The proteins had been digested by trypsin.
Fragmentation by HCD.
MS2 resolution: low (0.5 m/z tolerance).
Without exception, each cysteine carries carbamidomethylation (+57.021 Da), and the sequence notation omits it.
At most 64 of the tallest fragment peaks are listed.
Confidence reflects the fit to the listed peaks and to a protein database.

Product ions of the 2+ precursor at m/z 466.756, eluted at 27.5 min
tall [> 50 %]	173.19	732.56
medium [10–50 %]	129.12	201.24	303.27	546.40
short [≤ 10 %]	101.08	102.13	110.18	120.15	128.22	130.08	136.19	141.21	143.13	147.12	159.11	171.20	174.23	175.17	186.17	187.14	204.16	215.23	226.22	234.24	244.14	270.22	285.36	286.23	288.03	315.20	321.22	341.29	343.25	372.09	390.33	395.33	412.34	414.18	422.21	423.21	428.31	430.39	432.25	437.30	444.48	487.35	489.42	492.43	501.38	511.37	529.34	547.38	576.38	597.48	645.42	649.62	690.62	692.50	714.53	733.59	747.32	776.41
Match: TVSVGGEVGK
How sure: 99%
Explained intensity: 66%; Backbone bonds with an ion: 8 of 9; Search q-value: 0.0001; Neutral mass: 931.497 Da; Order not shown by the fragments: T1-V2
Fragment annotation: a2 at 173.19; y8 at 732.56; b2 at 201.24; y6 at 546.40; y1-H2O at 129.12; y3 at 303.27; y7 at 645.42; y8 M+1 at 733.59; y2 at 204.16; y2-NH3 at 187.14; y1 at 147.12; y5 at 489.42; b3-H2O at 270.22; y2-H2O at 186.17; b6 at 501.38; y8-H2O at 714.53; y6-NH3 at 529.34; y3-NH3 at 286.23; y6 M+1 at 547.38; y4 at 432.25